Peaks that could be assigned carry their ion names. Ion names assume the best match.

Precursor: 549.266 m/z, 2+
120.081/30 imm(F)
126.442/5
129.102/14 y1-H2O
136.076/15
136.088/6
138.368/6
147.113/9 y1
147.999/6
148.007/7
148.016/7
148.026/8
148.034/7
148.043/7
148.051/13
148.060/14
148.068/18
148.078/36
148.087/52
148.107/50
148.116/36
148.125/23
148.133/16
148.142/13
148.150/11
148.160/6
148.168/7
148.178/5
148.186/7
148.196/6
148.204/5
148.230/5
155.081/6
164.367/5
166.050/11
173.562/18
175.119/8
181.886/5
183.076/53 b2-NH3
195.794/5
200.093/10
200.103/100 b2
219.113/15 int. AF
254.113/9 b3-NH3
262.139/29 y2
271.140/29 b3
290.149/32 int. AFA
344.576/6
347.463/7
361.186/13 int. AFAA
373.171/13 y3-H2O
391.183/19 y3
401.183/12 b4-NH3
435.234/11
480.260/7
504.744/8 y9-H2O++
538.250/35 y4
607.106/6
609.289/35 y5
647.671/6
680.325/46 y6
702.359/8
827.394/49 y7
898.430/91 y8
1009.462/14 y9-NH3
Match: AQAFAAFEDK
Probability correct: 99%
Lower-ranked matches: nothing close
Modifications: none | Monoisotopic mass: 1096.5189 Da | Bond coverage: 8 of 9 | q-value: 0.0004 | Measured neutral mass: 1096.517 Da | Residues whose order the peaks leave open: A1-Q2

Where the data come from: The digestion used trypsin. Instrument: Orbitrap Fusion.